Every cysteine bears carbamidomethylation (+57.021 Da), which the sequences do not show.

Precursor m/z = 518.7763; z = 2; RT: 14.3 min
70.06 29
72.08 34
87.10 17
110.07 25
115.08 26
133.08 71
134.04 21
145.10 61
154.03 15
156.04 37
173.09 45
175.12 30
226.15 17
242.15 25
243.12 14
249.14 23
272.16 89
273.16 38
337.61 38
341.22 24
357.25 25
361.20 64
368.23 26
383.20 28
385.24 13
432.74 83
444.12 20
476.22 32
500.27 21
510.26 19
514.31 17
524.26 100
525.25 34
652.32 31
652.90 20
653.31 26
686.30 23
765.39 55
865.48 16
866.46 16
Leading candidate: TAVLQPHDR [90%]
Chemical formula: C44H73N15O14
Share of listed intensity explained: 51%
Bonds covered: 5 of 8
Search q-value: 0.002
Source protein: Serine hydroxymethyltransferase (L484_026837, W9RUJ2)
Position in protein: 115-123
Order not fixed by the main ion series: T1-A2, P6-D8
Matched peaks: y1 (175.12), y4 (524.26), y5 (652.32), y6 (765.39), y6++ (383.20), y7++ (432.74), b2 (173.09), b3 (272.16), b4 (385.24), a2 (145.10), a4 (357.25), prec-NH3++ (510.26), internal LQ (242.15), imm. P (70.06), imm. V (72.08), imm. H (110.07)

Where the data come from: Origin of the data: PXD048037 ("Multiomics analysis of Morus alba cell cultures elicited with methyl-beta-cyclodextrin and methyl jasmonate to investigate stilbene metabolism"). The sample derives from Morus alba. Cleavage enzyme: trypsin. The fragmentation method was CID, and the measurements were made on 6550 iFunnel Q-TOF LC/MS.